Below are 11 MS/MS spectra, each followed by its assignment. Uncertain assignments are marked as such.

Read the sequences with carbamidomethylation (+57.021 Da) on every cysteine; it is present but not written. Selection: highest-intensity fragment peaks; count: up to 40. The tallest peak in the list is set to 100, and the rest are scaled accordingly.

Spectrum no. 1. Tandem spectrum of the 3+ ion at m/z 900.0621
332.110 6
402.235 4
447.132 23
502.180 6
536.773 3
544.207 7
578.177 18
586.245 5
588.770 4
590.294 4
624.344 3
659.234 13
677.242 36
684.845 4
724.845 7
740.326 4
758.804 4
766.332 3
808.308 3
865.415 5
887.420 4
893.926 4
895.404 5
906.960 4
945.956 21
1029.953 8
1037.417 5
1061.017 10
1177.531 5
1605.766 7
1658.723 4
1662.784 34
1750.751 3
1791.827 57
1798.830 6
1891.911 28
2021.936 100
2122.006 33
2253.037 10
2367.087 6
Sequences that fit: {"DSEDMVMVEGSAGTIQATHNFTSDR": "90%"}
Fragment matches:
| m/z | ion |
|---|---|
| 332.11 | b3 |
| 447.13 | b4 |
| 578.18 | b5 |
| 588.77 | y10^2+ |
| 659.23 | b6-18 |
| 677.24 | b6 |
| 887.42 | y17-18^2+ |
| 945.96 | y18^2+ |
| 1061.02 | y20^2+ |
| 1605.77 | y15 |
| 1662.78 | y16 |
| 1791.83 | y17 |
| 2021.94 | y19 |
| 2367.09 | y22 |

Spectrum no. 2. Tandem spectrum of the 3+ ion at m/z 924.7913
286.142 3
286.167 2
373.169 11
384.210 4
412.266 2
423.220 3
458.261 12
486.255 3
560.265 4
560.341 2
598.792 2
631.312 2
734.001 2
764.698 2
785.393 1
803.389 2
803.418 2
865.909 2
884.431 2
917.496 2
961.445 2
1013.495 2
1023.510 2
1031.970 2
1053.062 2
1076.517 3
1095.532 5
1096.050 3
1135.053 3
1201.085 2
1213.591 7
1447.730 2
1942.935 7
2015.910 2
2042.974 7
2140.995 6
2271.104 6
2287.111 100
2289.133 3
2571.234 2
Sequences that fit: {"SLDGIPFTVDACGLIHCIEDFHKK": "90%"}
Fragment matches:
| m/z | ion |
|---|---|
| 286.14 | int LDG |
| 373.17 | b4 |
| 412.27 | y3 |
| 458.26 | a5 |
| 486.26 | b5 |
| 631.31 | int PFTVDA |
| 785.39 | y6-18 |
| 803.42 | y6 |
| 1013.50 | y17-17^2+ |
| 1076.52 | y8 |
| 1095.53 | y18^2+ |
| 1135.05 | y19-18^2+ |
| 1213.59 | y9 |
| 2042.97 | y17 |
| 2287.11 | y19 |

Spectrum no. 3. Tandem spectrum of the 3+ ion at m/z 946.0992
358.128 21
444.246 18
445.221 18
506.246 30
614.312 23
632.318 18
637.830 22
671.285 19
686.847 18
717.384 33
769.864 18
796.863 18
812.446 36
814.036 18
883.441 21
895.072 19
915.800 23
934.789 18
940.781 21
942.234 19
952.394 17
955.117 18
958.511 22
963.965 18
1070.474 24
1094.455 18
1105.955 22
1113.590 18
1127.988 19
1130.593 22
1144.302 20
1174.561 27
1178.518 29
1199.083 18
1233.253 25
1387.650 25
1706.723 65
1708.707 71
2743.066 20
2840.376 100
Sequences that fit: {"IIEM[Oxidation]ITIGDQPFNDYDYCNTELR": "60%", "something else": "40%"}
Fragment matches:
| m/z | ion |
|---|---|
| 717.38 | b6 |
| 812.45 | b7-18 |
| 1070.47 | y8 |
| 1130.59 | b10 |
| 1706.72 | y13 |

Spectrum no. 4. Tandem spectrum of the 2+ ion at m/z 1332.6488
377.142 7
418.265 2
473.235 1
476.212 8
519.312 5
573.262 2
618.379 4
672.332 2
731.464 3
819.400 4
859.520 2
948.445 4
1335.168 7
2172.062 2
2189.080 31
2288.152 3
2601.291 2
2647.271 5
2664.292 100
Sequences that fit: {"NDFVPVFESSSNSM[Oxidation]TFQIVTGLTK": "90%"}
Fragment matches:
| m/z | ion |
|---|---|
| 377.14 | b3 |
| 418.27 | y4 |
| 473.24 | int PVFE |
| 476.21 | b4 |
| 519.31 | y5 |
| 573.26 | b5 |
| 618.38 | y6 |
| 672.33 | b6 |
| 731.46 | y7 |
| 819.40 | b7 |
| 859.52 | y8 |
| 948.45 | b8 |
| 2172.06 | y20-17 |
| 2189.08 | y20 |
| 2288.15 | y21 |
| 2664.29 | prec |

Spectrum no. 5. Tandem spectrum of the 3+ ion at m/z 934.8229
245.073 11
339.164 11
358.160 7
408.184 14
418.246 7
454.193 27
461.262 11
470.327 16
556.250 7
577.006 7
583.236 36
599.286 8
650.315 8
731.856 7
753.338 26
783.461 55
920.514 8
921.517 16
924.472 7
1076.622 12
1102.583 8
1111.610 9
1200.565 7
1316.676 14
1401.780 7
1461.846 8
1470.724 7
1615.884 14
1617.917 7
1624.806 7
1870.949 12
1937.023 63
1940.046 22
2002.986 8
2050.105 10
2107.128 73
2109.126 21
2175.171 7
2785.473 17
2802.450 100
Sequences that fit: {"[Gln->pyro-Glu]-QNLDELGIGTYHNIAFIHPDTPIIK": "90%"}
Fragment matches:
| m/z | ion |
|---|---|
| 339.16 | b3 |
| 358.16 | int LDE |
| 454.19 | b4 |
| 470.33 | y4 |
| 583.24 | b5 |
| 753.34 | b7 |
| 783.46 | y7 |
| 920.51 | y8 |
| 1615.88 | y14 |
| 1937.02 | y17 |
| 2002.99 | b18-17 |
| 2050.11 | y18 |
| 2107.13 | y19 |
| 2802.45 | prec |

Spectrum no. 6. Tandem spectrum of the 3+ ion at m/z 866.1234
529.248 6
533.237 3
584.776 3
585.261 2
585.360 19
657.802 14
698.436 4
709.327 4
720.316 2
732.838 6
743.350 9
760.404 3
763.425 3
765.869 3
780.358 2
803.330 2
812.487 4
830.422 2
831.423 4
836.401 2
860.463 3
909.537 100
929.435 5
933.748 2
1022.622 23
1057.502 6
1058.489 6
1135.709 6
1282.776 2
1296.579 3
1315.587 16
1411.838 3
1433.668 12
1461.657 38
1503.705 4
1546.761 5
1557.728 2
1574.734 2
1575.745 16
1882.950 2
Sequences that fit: {"ALAKDEDWQEQFLIPNLPLIDK": "90%"}
Fragment matches:
| m/z | ion |
|---|---|
| 529.25 | b9^2+ |
| 533.24 | int QEQF |
| 585.26 | b10-17^2+ |
| 585.36 | y5 |
| 657.80 | b11^2+ |
| 698.44 | y6 |
| 743.35 | b7 |
| 812.49 | y7 |
| 909.54 | y8 |
| 929.44 | b8 |
| 1022.62 | y9 |
| 1057.50 | b9 |
| 1135.71 | y10 |
| 1282.78 | y11 |
| 1296.58 | b11-18 |
| 1433.67 | a12 |
| 1461.66 | b12 |
| 1557.73 | b13-17 |
| 1574.73 | b13 |

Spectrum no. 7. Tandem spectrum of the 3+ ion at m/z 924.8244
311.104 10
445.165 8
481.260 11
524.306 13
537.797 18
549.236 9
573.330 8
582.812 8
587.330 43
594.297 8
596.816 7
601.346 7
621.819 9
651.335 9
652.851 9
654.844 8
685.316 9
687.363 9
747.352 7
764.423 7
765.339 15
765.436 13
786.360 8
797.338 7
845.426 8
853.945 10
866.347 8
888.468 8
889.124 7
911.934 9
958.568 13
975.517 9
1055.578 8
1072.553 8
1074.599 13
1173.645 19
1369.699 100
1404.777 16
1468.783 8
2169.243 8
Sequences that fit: {"TEVHLAIPNVVMVPSLDDIQQAINR": "90%"}
Fragment matches:
| m/z | ion |
|---|---|
| 537.80 | b10^2+ |
| 587.33 | b11^2+ |
| 601.35 | y5 |
| 651.34 | b6 |
| 652.85 | b12^2+ |
| 764.42 | b7 |
| 975.52 | b9 |
| 1072.55 | y9 |
| 1074.60 | b10 |
| 1173.65 | b11 |
| 1369.70 | y12 |
| 1468.78 | y13 |

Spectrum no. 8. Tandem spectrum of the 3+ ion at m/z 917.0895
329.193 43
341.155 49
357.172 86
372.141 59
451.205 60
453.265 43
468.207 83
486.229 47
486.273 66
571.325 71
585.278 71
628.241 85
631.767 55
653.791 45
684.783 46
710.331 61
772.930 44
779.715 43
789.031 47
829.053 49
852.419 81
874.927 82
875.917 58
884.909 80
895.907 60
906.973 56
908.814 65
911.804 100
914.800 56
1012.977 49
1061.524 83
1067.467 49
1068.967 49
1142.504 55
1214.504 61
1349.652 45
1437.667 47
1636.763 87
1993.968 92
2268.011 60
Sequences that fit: {"[Gln->pyro-Glu]-QLDQCEMILQASEYEDLENKPGR": "90%"}
Fragment matches:
| m/z | ion |
|---|---|
| 329.19 | y3 |
| 468.21 | b4 |
| 486.27 | int MILQ |
| 571.33 | y5 |
| 628.24 | b5 |
| 710.33 | y12-17^2+ |
| 874.93 | y15^2+ |
| 1061.52 | y18^2+ |
| 1349.65 | y11 |

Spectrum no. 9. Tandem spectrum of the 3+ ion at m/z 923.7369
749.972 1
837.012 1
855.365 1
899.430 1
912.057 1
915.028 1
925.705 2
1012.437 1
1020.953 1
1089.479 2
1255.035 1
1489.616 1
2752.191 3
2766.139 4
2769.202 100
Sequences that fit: {"FIGNCHPDHLHCCINMKELEGST": "60%", "something else": "40%"}
Fragment matches:
| m/z | ion |
|---|---|
| 1012.44 | y17-17^2+ |
| 1020.95 | y17^2+ |
| 1089.48 | y18^2+ |
| 1255.04 | y21^2+ |
| 2769.20 | prec |

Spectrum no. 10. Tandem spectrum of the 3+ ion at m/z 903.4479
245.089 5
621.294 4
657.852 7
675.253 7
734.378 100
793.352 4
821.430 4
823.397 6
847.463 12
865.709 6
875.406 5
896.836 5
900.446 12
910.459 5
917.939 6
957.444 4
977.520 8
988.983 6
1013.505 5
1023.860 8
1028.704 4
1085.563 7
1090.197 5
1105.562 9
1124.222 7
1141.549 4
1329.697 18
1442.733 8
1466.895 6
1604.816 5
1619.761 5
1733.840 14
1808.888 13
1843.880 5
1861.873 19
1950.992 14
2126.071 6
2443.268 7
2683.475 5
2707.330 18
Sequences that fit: {"ISVQQLHMFLDQYEELPYDALR": "60%", "something else": "40%"}
Fragment matches:
| m/z | ion |
|---|---|
| 734.38 | y6 |
| 847.46 | y7 |
| 1105.56 | y9 |
| 1843.88 | b15-18 |
| 1861.87 | b15 |

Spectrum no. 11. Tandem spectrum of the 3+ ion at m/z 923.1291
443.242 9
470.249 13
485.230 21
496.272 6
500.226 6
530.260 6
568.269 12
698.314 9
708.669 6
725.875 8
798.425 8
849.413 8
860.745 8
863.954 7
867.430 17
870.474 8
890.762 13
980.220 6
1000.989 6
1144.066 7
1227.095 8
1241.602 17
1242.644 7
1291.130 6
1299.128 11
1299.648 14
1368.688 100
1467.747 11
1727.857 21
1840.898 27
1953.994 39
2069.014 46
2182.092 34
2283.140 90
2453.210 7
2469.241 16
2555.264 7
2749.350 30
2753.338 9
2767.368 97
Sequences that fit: {"VAEGQTLDLNCVVPGHAHAQVTWHK": "90%"}
Fragment matches:
| m/z | ion |
|---|---|
| 470.25 | y3 |
| 485.23 | b5 |
| 568.27 | b6-18 |
| 725.88 | y13-17^2+ |
| 798.43 | y6 |
| 1299.13 | y23^2+ |
| 1368.69 | y12 |
| 1467.75 | y13 |
| 1840.90 | y16 |
| 1953.99 | y17 |
| 2069.01 | y18 |
| 2182.09 | y19 |
| 2283.14 | y20 |
| 2767.37 | prec |

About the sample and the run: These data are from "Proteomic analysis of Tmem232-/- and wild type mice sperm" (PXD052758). Taxonomy: Mus musculus. Proteolytic enzyme: trypsin. The instrument in this experiment was timsTOF Pro. Where isotope peaks gave a fragment's charge, it was converted to its singly charged m/z.